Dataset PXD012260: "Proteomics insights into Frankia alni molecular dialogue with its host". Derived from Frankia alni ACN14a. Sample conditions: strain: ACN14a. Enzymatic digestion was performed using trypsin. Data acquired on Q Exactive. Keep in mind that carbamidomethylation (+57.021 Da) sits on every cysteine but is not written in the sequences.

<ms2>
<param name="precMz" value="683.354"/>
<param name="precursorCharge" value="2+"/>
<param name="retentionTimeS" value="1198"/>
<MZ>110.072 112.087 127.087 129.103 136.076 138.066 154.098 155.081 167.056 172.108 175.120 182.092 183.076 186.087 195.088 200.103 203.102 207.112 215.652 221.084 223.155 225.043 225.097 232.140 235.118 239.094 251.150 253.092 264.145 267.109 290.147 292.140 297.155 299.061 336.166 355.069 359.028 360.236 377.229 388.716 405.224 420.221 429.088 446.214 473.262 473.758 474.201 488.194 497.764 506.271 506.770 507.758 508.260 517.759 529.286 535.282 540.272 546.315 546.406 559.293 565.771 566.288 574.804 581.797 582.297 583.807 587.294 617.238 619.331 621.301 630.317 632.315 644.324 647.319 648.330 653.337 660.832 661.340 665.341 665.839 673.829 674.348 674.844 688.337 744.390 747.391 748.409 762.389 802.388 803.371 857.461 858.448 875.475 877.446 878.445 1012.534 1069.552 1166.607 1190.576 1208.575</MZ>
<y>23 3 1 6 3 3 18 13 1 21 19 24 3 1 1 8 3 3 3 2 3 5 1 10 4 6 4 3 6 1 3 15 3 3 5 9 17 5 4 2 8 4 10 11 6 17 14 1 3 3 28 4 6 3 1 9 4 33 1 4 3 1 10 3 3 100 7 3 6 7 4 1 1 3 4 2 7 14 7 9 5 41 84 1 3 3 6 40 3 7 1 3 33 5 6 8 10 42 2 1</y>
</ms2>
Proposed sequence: QAPGHLTDWKGR
Confidence in the match: 0.99
Close rivals: none
Modified residues: none
Formula: C60H92N20O17
Calculated mass: 1364.6949 Da
Backbone bonds with an ion: 11 of 11
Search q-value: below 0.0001
Measured neutral mass: 1364.693 Da
Order taken from the database: none
Peak assignments: {"y10++": 583.807, "p-NH3++": 674.844, "y10": 1166.607, "p-H2O++": 674.348, "y6": 762.389, "y4": 546.315, "y7": 875.475, "y8++": 506.770, "b2-H2O": 182.092, "H immonium": 110.072, "a2": 172.108, "y1": 175.120, "int. PGH": 292.140, "y5": 661.340, "int. PG": 155.081, "y2": 232.140, "y9": 1069.552, "y10-H2O++": 574.804, "y9++": 535.282, "b2": 200.103, "int. PGHL": 405.224, "y8": 1012.534, "b6-NH3": 587.294, "b8-NH3": 803.371, "int. PGHLTD": 621.301, "y11++": 619.331, "y3": 360.236, "b4-H2O": 336.166, "int. HL": 251.150, "R-NH3 immonium": 112.087, "b8-H2O": 802.388, "y8-H2O++": 497.764, "y7-NH3": 858.448, "b2-NH3": 183.076, "int. HL-CO": 223.155, "b3": 297.155, "int. PGHLT": 506.271, "int. PG-CO": 127.087, "b7-NH3": 688.337, "y4-NH3": 529.286, "int. GH": 195.088, "y7-H2O": 857.461}